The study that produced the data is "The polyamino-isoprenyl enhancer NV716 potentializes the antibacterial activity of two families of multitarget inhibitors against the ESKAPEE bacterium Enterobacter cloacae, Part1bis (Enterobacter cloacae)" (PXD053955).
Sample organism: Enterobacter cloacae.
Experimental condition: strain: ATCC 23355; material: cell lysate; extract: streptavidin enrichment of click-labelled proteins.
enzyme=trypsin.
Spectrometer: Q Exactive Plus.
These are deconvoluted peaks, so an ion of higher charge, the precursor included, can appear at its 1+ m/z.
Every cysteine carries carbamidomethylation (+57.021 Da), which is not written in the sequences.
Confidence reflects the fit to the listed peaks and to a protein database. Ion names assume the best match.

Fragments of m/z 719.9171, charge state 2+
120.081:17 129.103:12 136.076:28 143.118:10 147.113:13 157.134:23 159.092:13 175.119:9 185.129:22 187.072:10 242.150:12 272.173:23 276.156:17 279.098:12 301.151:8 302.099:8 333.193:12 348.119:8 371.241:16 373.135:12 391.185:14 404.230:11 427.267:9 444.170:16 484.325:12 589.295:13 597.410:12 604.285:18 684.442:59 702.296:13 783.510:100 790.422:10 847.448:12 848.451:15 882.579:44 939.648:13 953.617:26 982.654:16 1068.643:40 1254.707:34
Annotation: 175.119 = y1, 272.173 = y2, 371.241 = y3, 484.325 = y4, 597.410 = y5, 684.442 = y6, 783.510 = y7, 882.579 = y8, 953.617 = y9, 1068.643 = y10, 1254.707 = y12, 185.129 = b2, 242.150 = b3, 157.134 = a2, 187.072 = internal GE, 302.099 = internal GED, 373.135 = internal AGED
Sequence: LAGEDAVVSLIVPR, 99%
Mods: none
Elemental formula: C64H111N17O20
Explained intensity: 60%
Precursor neutral mass: 1437.820 Da